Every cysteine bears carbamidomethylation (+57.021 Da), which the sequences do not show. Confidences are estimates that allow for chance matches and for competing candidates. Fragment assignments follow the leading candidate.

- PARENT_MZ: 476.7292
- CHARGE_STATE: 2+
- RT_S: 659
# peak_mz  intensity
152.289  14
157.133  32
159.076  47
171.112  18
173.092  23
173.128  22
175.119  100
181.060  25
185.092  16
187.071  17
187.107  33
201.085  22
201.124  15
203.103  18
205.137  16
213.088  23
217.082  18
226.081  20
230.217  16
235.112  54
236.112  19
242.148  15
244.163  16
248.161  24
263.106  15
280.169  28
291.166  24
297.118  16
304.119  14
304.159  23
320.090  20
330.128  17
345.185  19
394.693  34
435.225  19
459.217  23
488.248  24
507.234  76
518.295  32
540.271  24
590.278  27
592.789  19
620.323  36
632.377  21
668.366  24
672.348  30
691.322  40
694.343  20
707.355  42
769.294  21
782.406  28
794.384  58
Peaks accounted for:
y1: 175.119
y4: 507.234
y5: 620.323
y6: 707.355
y7: 794.384
b2: 159.076
ID: ASSSLTCAR
P(correct): 99%
Modified residues: only the fixed ones
Chemical formula: C36H65N13O15S
Theoretical neutral mass: 951.4444 Da
Precursor error: -0.6 ppm
Matched intensity: 26%
Cleavages seen: 5 of 8
Protein match: Uncharacterized protein LOC104238148 isoform X1 (LOC104238148, A0A1U7XUZ3)
Neutral mass: 951.444 Da
Residues whose order the peaks leave open: A1-S2, T6-A8

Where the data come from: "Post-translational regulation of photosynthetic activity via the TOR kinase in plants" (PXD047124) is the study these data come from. The sample comes from Nicotiana benthamiana. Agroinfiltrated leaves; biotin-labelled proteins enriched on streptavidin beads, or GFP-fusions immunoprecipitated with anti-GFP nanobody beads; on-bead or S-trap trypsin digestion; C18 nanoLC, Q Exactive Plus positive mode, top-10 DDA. Experimental condition: material: leaf; treatment: biotin labelling; time: 30 min; extract: streptavidin enrichment of biotinylated proteins. Digested with trypsin. Spectra were acquired by HCD fragmentation.